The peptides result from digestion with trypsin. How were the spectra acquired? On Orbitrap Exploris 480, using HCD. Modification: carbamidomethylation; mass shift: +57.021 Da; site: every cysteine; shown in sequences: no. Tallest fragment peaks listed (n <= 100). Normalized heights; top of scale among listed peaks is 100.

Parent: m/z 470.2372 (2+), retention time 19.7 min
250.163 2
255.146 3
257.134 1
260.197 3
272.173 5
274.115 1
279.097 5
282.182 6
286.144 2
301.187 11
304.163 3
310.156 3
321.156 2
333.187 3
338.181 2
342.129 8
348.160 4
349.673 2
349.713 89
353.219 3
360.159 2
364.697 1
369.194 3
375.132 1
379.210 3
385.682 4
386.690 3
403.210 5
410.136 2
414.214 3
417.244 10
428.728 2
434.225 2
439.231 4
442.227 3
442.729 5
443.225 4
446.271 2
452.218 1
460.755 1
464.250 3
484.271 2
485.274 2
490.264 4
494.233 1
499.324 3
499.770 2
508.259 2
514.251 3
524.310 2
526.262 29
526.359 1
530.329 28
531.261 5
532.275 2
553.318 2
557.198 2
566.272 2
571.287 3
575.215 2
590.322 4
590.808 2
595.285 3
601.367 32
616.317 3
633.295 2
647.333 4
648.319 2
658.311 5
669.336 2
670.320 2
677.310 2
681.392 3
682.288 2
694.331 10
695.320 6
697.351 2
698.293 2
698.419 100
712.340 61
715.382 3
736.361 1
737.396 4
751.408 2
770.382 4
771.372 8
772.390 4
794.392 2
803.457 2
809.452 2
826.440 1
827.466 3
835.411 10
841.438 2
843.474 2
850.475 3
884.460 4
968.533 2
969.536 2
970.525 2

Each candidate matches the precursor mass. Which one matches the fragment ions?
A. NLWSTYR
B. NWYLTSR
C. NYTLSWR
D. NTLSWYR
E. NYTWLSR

The answer is A. b and y ions that find a matching peak: 5 for A, 0 for B, 0 for C, 1 for D and 0 for E.

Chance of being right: 0.95
What each peak is: 338.18 [y2] | 439.23 [y3] | 526.26 [y4] | 712.34 [y5] | 414.21 [b3] | 321.16 [y2-NH3] | 694.33 [y5-H2O] | 695.32 [y5-NH3] | 348.16 [y5-NH3^2+]
Probable co-eluting peptide: LEPALLER, charge 2, m/z 470.78; its peaks: 304.16 [y2] | 417.24 [y3] | 524.31 [b5] | 530.33 [y4] | 601.37 [y5] | 698.42 [y6] | 827.47 [y7]